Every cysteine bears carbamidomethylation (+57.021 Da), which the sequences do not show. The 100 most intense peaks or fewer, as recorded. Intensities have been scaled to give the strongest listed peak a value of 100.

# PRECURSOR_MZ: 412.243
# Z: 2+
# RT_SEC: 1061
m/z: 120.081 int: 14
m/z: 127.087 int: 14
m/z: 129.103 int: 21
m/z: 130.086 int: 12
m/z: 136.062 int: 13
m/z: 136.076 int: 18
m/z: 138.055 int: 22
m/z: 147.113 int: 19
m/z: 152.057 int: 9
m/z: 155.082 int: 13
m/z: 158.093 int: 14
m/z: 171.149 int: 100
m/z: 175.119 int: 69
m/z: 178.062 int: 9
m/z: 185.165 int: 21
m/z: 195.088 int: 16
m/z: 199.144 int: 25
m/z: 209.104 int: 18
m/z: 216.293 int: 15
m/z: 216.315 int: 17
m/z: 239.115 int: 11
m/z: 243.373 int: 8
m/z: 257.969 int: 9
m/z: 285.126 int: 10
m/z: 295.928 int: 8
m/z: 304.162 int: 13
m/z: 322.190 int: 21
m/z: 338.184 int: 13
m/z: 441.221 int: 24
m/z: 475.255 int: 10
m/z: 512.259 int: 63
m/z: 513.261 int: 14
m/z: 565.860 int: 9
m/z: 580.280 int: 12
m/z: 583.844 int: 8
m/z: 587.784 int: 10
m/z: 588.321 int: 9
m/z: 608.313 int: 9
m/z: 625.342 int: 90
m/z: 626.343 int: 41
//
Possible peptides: {"VVLAHER": "confident"}
Modified residues: none
Formula: C36H62N12O10
Monoisotopic mass: 822.4712 Da
Intensity explained: 59%
Taxon: Proteus mirabilis
Precursor neutral mass: 822.471 Da
Peptide ends: one end was not made by the enzyme
Stretches of unproven order: none
Explained peaks: y1-NH3 (158.093), a2 (171.149), y1 (175.119), b2 (199.144), internal-AH (209.104), y2 (304.162), internal-LAH (322.190), y3 (441.221), y4 (512.259), y4 M+1 (513.261), y5-NH3 (608.313), y5 (625.342), y5 M+1 (626.343)

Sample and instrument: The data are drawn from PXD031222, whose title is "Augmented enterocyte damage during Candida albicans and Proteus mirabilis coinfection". The study covers Candida albicans and Proteus mirabilis HI4320. Conditions of this sample: strain: HI4320; medium: KBM cell culture medium; treatment: none (unconditioned medium); time: 5 h. The digestion used trypsin. These spectra were measured on Q Exactive HF.